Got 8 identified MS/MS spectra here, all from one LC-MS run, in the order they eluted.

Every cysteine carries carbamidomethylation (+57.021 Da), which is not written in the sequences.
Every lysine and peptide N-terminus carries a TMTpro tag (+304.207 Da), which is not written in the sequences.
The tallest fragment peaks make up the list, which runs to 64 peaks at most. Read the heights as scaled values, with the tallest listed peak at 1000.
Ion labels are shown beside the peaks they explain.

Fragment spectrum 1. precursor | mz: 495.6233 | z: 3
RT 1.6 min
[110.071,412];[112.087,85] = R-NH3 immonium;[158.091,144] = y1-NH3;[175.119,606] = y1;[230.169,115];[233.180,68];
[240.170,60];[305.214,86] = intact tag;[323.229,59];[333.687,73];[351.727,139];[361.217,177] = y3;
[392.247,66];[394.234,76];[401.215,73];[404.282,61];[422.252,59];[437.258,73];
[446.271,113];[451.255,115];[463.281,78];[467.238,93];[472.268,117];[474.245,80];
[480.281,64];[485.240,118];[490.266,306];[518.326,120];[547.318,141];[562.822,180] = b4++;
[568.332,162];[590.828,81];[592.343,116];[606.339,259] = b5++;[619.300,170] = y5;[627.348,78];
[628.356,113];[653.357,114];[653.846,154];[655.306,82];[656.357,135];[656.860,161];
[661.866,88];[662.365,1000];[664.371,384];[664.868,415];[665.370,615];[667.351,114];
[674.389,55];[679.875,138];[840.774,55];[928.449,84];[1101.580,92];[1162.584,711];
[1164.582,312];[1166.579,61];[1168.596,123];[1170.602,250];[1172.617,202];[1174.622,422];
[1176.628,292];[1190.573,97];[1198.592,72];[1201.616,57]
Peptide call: KEEESVR
ID confidence: very high
Precursor error: -0.7 ppm; Share of listed intensity explained: 15%; Cleavages seen: 4 of 6; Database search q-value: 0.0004; Order not fixed by the main ion series: K1-E2

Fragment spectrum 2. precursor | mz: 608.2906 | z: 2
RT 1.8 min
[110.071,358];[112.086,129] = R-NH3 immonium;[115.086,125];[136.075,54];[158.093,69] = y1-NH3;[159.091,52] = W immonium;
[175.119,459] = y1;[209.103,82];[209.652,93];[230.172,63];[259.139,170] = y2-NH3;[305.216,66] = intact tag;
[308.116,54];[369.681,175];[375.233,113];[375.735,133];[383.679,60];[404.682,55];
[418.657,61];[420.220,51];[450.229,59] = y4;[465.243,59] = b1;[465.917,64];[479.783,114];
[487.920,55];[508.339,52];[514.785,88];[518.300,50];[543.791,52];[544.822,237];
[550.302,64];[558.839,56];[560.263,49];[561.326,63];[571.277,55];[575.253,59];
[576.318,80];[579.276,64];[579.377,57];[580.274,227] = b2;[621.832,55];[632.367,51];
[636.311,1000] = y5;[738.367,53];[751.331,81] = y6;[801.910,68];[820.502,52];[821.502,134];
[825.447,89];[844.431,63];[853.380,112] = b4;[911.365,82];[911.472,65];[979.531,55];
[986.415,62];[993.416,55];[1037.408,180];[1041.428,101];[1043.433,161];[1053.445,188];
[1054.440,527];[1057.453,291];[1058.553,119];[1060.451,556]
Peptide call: CDWSSTR
ID confidence: very high
Precursor error: -0.7 ppm; Share of listed intensity explained: 30%; Cleavages seen: 5 of 6; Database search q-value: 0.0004; Protein: Integrin alpha-V (ITGAV, P06756); Protein positions: 89-95; Order not fixed by the main ion series: S5-T6

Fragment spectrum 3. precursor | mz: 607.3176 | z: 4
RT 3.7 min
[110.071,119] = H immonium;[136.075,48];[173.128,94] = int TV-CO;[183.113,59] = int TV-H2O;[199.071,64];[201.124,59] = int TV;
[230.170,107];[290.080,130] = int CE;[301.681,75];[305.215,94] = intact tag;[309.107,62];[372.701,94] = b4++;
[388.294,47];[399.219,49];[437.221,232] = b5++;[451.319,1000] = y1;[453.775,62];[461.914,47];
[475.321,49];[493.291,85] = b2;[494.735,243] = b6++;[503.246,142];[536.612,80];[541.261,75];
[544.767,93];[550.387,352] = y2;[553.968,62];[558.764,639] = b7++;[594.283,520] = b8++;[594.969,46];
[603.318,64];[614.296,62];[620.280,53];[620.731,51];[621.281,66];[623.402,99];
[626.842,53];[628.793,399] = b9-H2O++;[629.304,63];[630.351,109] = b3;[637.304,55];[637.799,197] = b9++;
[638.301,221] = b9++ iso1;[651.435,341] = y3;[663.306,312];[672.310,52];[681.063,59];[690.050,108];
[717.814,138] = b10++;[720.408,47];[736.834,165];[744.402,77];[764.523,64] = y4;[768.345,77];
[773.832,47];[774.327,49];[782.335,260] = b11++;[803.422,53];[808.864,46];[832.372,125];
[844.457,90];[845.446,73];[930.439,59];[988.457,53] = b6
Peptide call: STHNEDQASCEVLTVK
ID confidence: very high
Precursor error: +0.4 ppm; Share of listed intensity explained: 64%; Cleavages seen: 14 of 15; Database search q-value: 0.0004; Protein: Protein phosphatase 1H (PPM1H, Q9ULR3); Protein positions: 89-104; Order not fixed by the main ion series: S1-T2

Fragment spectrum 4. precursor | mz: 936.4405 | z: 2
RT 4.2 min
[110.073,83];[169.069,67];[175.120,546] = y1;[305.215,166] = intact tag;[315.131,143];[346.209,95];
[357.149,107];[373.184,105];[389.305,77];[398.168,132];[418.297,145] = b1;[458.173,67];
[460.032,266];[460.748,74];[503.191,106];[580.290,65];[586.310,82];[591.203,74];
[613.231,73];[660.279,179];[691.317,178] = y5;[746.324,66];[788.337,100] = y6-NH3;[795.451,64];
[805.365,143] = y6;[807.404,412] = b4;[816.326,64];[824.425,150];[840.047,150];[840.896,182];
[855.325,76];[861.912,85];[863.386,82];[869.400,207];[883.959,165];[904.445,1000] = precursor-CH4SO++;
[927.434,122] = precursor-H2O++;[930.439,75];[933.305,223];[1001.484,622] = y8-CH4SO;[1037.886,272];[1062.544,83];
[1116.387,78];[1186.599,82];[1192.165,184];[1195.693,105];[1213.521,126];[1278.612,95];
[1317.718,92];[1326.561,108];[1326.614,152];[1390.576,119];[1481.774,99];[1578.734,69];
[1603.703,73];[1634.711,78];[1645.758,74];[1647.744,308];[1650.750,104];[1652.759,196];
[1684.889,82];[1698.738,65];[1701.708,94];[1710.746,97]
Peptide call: LCNDLM(ox)NCVQER
ID confidence: high
Precursor error: +0.2 ppm; Share of listed intensity explained: 36%; Cleavages seen: 5 of 11; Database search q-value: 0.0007; Protein: Protein kinase C and casein kinase substrate in neurons protein 1 (PACSIN1, Q9BY11); Protein positions: 38-49; Order not fixed by the main ion series: C2-D4, L5-M6, C8-E11

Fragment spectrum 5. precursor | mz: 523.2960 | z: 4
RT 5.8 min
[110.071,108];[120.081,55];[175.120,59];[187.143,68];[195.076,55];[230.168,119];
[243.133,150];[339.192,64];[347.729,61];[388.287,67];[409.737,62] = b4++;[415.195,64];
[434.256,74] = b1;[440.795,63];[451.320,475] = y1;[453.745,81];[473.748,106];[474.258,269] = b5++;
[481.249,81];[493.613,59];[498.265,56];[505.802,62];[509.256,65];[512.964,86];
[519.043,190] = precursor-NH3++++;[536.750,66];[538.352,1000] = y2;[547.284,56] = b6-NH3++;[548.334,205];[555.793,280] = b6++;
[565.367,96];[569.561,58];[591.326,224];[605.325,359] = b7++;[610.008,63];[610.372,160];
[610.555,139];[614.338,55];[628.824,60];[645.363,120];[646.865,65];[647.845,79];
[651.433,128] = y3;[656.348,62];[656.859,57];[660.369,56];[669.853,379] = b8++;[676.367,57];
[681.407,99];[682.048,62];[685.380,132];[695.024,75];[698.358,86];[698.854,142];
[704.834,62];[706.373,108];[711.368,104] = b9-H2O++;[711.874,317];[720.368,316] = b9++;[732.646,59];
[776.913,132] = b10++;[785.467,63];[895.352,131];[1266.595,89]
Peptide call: EIRDEYVETLSK
ID confidence: very high
Precursor error: -0.2 ppm; Share of listed intensity explained: 46%; Cleavages seen: 9 of 11; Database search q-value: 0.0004; Protein: Vacuolar protein sorting-associated protein 52 homolog (VPS52, Q8N1B4); Protein positions: 283-294; Order not fixed by the main ion series: I2-D4

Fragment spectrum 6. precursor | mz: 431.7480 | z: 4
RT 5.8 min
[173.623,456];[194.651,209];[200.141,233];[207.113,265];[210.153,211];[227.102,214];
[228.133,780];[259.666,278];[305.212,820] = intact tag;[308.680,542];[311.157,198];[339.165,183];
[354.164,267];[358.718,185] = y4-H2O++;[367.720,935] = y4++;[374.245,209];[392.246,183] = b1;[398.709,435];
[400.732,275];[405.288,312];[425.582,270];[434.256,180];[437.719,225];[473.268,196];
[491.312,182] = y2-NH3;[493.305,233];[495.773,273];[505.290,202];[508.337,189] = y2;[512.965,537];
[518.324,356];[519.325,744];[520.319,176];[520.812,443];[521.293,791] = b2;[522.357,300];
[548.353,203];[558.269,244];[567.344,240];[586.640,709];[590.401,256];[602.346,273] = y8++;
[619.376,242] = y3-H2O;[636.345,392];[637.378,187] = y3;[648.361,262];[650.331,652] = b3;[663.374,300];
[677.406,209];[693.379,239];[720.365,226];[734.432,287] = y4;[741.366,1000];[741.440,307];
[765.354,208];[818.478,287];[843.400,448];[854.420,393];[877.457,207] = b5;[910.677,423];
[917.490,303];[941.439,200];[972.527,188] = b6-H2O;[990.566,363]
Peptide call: SEELNLPEGK
ID confidence: very high
Precursor error: -1.2 ppm; Share of listed intensity explained: 24%; Cleavages seen: 7 of 9; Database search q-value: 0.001; Protein: Unconventional myosin-XVIIIa (MYO18A, Q92614); Protein positions: 368-377; Order not fixed by the main ion series: L4-N5, G9-K10

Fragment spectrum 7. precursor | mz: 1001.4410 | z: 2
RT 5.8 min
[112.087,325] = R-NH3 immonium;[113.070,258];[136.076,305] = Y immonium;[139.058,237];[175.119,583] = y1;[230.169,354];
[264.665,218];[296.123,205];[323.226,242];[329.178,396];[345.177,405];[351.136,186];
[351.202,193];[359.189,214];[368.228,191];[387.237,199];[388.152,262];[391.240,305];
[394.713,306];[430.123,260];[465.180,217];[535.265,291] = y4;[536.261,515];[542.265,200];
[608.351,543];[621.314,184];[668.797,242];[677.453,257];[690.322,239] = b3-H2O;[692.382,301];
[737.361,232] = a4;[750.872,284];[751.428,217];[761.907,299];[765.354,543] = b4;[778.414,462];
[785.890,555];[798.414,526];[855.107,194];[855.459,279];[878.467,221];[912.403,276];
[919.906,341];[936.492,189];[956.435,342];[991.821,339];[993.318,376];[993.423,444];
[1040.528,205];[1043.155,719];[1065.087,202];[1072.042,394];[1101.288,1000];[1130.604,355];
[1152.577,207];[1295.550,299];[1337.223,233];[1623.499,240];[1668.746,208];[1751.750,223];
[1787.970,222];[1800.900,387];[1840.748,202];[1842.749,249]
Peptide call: CENGYYNFDSICR
ID confidence: high
Precursor error: -0.3 ppm; Share of listed intensity explained: 13%; Cleavages seen: 3 of 12; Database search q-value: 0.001; Protein: Multiple epidermal growth factor-like domains protein 9 (MEGF9, Q9H1U4); Protein positions: 386-398; Order not fixed by the main ion series: C1-G4, Y5-D9, S10-C12

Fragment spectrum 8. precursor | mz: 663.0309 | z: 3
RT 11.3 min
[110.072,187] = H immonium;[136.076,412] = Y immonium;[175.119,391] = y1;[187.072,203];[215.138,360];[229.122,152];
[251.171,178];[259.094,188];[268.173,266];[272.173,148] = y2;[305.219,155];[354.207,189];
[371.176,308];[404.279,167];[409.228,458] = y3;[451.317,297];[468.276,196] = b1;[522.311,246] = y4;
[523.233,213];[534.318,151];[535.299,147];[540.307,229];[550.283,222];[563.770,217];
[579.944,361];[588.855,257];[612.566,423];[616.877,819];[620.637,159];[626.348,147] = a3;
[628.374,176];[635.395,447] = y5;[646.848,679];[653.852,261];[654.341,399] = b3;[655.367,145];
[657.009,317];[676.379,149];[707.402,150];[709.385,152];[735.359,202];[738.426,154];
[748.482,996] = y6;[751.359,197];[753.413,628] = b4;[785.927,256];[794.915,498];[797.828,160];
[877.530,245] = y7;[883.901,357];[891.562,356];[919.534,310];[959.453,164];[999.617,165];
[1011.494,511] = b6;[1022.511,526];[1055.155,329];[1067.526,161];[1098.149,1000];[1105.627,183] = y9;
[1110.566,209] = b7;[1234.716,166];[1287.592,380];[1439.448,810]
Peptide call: YGEVEEVEILLHPR
ID confidence: very high
Precursor error: -1.9 ppm; Share of listed intensity explained: 29%; Cleavages seen: 12 of 13; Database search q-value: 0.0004; Protein: Histone-lysine N-methyltransferase SETD1A (SETD1A, O15047); Protein positions: 117-130; Order not fixed by the main ion series: G2-E3

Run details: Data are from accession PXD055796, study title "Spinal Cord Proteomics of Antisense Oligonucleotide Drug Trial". The sample was sourced from Homo sapiens. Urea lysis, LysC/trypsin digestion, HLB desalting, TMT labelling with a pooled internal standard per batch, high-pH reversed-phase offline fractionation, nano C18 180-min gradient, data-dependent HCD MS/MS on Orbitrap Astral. Recorded for this sample: run type: fraction series; material: spinal cord tissue; extract: high-pH reversed-phase peptide fraction; fraction: 60. The sample was digested using trypsin. MS2 spectra: HCD, acquired on Orbitrap Astral.